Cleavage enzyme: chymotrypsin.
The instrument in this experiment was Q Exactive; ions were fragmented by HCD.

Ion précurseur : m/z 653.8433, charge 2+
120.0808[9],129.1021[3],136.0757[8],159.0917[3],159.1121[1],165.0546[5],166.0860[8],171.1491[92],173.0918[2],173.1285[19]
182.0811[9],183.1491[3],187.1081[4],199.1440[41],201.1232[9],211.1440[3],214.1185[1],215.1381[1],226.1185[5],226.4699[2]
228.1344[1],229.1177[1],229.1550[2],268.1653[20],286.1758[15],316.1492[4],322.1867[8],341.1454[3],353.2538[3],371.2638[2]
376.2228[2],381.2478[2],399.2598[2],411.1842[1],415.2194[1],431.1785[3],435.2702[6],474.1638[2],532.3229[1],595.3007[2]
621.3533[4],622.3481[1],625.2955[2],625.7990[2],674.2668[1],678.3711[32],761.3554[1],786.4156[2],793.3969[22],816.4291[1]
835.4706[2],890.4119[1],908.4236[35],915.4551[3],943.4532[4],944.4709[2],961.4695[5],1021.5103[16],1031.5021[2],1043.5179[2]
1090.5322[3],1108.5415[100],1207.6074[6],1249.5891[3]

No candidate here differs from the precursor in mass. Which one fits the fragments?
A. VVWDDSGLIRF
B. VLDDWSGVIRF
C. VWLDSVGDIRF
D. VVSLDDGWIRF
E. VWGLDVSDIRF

Answer: D (VVSLDDGWIRF).

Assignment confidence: very high, 99%
Assigned peaks:
| m/z | ion |
|---|---|
| 120.08 | imm. F |
| 159.09 | imm. W |
| 159.11 | int(VS-CO) |
| 166.09 | y1+ |
| 171.15 | a2+ |
| 173.13 | int(SL-CO) |
| 187.11 | int(VS) |
| 199.14 | b2+ |
| 201.12 | int(SL) |
| 229.12 | int(LD) |
| 268.17 | b3-H2O+ |
| 286.18 | b3+ |
| 316.15 | int(SLD) |
| 322.19 | y2+ |
| 371.26 | a4+ |
| 381.25 | b4-H2O+ |
| 399.26 | b4+ |
| 415.22 | int(VSLD) |
| 431.18 | int(SLDD) |
| 435.27 | y3+ |
| 474.16 | int(DDGW) |
| 595.30 | y10-H2O++ |
| 621.35 | y4+ |
| 678.37 | y5+ |
| 793.40 | y6+ |
| 890.41 | y7-H2O+ |
| 908.42 | y7+ |
| 1021.51 | y8+ |
| 1090.53 | y9-H2O+ |
| 1108.54 | y9+ |
| 1207.61 | y10+ |